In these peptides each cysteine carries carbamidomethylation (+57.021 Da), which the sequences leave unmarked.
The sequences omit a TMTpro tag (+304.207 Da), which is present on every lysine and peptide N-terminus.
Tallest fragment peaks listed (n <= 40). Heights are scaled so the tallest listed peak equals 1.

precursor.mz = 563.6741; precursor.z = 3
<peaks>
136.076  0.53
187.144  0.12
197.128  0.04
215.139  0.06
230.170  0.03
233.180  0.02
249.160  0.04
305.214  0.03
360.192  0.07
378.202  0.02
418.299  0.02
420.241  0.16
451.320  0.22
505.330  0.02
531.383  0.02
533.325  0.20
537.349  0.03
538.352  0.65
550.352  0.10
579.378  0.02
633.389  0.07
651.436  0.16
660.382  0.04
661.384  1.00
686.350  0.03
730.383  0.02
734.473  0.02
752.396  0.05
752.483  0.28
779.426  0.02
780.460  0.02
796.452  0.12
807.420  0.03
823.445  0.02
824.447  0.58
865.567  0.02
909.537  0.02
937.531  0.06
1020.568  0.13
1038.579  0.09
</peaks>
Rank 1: DLQYITISK
Confidence in the match: 99%
Calculated mass: 1688.0006 Da | Precursor error: -0.1 ppm | Bonds covered: 8 of 8 | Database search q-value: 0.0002 | Neutral mass: 1688.000 Da
Peak assignments: 136.076 (imm(Y)), 187.144 (int(IT-CO)), 197.128 (int(IT-H2O)), 215.139 (int(IT)), 305.214 (tag ion), 360.192 (int(YIT-H2O)), 378.202 (int(YIT)), 420.241 (b1), 451.320 (y1), 505.330 (a2), 533.325 (b2), 538.352 (y2), 633.389 (a3), 651.436 (y3), 661.384 (b3), 734.473 (y4-H2O), 752.483 (y4), 796.452 (a4), 807.420 (b4-NH3), 824.447 (b4), 865.567 (y5), 909.537 (a5), 937.531 (b5), 1020.568 (b6-H2O), 1038.579 (b6)

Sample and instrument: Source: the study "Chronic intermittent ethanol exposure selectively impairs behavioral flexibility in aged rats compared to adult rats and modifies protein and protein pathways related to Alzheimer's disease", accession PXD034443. Sample organism: Rattus norvegicus. Sample details: material: hippocampus; time: aged (70 weeks old at start); tmt mix: ethanol gavage and water gavage rats; fraction: 10. Proteolysis was carried out with trypsin. The mass spectrometer used for acquisition was Q Exactive HF.